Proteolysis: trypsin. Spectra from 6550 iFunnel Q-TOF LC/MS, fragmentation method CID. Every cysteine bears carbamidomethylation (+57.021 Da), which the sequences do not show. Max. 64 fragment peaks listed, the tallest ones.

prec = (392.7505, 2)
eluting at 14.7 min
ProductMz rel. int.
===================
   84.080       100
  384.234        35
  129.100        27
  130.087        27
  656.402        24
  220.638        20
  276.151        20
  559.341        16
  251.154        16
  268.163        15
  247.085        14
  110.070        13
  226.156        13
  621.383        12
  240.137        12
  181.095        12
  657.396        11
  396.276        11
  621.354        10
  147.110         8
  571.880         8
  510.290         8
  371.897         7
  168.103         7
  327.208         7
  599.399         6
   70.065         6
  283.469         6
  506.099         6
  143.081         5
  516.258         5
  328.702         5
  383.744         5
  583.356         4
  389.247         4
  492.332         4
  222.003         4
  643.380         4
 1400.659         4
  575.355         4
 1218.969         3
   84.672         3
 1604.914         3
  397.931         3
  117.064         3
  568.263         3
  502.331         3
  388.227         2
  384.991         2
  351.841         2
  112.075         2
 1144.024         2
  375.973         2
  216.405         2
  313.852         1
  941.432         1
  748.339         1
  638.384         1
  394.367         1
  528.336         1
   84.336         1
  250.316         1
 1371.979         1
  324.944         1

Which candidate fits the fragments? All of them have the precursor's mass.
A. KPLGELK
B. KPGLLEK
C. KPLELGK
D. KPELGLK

B.

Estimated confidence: 0.99
Peak annotations:
147.110,y_1
276.151,y_2
389.247,y_3
502.331,y_4
559.341,y_5
656.402,y_6
328.702,y_6^2
226.156,b_2
638.384,b_6
130.087,y_1-NH3
621.354,b_6-NH3
383.744,prec-H2O^2
384.234,prec-NH3^2
268.163,int. PGL
510.290,int. PGLLE
70.065,immonium P
84.080,immonium K-NH3